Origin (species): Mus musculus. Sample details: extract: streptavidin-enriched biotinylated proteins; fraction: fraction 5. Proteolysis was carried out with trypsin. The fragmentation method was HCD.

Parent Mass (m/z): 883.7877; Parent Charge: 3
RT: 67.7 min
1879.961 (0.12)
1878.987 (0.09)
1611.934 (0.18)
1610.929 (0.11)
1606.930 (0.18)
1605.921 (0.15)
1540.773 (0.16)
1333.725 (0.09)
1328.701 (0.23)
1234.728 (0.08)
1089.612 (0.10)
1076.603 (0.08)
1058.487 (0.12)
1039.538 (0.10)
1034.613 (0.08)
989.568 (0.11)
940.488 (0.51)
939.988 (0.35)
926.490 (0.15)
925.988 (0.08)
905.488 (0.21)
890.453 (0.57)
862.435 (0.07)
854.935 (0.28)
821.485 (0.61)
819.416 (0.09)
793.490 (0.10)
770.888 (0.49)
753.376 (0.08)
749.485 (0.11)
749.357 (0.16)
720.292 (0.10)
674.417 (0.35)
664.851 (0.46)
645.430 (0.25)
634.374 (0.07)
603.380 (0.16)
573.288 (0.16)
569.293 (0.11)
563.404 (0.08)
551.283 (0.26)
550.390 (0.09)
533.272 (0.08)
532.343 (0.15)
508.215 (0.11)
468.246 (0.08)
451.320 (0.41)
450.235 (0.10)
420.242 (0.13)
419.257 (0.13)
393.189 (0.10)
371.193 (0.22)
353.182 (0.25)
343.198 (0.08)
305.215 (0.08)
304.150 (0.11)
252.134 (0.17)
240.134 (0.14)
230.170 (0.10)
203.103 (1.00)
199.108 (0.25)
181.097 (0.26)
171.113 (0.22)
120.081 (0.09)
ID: [+304.2071]-NLAAFPASHDPDPAAVPTPTATPS
Assignment confidence: 0.99
Explained intensity: 67% | Bonds covered: 16 of 23 | Protein match: Misshapen-like kinase 1 (Mink1, Q9JM52) | Residues: 611-634 | Neutral mass: 2648.341 Da | Cleavage: one end was not made by the enzyme | Stretches of unproven order: P6-A7, H9-D10, P11-D12, P17-T18, P19-A21, P23-S24
Fragment matches: 120.081 = imm. F; 171.113 = AV internal; 181.097 = PT-H2O internal; 199.108 = PT internal; 203.103 = y2; 240.134 = PAA internal; 304.150 = y3; 305.215 = intact tag; 371.193 = TPTA internal; 393.189 = PASH internal; 419.257 = b1; 468.246 = PTPTA internal; 508.215 = PASHD internal; 532.343 = b2; 551.283 = PDPAAV internal; 569.293 = PTPTAT internal; 573.288 = y6; 603.380 = b3; 664.851 = b10++; 674.417 = b4; 753.376 = y8-H2O; 770.888 = b12++; 793.490 = a5; 819.416 = b13++; 821.485 = b5; 854.935 = b14++; 890.453 = b15++; 939.988 = b16++; 940.488 = b16++ isotope; 989.568 = b7; 1076.603 = b8; 1328.701 = b10; 1540.773 = b12